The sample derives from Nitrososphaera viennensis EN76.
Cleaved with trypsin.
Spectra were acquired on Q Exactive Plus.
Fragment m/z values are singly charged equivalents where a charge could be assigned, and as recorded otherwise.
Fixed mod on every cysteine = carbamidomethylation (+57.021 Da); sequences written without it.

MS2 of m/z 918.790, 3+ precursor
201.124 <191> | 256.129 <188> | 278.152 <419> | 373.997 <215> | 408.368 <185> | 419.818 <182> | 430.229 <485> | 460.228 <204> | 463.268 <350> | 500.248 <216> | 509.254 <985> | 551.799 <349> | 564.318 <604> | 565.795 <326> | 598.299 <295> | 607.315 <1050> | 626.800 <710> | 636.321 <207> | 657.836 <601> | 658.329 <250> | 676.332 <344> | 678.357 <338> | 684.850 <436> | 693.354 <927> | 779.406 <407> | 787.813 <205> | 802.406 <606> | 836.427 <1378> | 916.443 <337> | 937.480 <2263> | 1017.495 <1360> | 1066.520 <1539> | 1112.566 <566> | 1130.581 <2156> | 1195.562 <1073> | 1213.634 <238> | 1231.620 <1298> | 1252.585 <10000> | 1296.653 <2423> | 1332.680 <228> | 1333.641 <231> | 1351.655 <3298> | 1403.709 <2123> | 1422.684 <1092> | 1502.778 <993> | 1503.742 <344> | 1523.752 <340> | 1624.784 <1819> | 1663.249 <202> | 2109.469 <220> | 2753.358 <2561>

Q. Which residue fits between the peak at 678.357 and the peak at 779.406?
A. gap=101.049; residue=threonine (T); residue mass=101.048

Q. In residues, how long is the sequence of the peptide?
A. Residue count: 27.

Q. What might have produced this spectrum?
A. VTSDRSGVNTLTTAVGEETGTNTGKMK
Confidence: 99%

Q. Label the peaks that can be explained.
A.
y12: 1252.585
y13: 1351.655
y9: 937.480
b11: 1130.581
b14: 1403.709
y16: 1624.784
y10: 1066.520
y8: 836.427
b10: 1017.495
b12: 1231.620
y14: 1422.684
y11: 1195.562
b12-H2O(2+): 607.315
b15: 1502.778
b10(2+): 509.254
b14-H2O(2+): 693.354
y12(2+): 626.800
b8: 802.406
y5: 564.318
b13-H2O(2+): 657.836
b11-H2O: 1112.566
internal NTLT: 430.229
y2: 278.152
y7: 779.406
y4: 463.268
y13(2+): 676.332
y15: 1523.752
y6: 678.357
b9: 916.443
b11(2+): 565.795
b13-NH3(2+): 658.329
b12-H2O: 1213.634
y13-H2O: 1333.641
b13: 1332.680
b10-H2O(2+): 500.248
b2: 201.124

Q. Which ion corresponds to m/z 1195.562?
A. m/z: 1195.562 | Ion: y11 | Description: the last 11 residues (EETGTNTGKMK), charge 1+

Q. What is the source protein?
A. Uncharacterized protein (NVIE_016740, A0A060HS03), residues 877 to 903.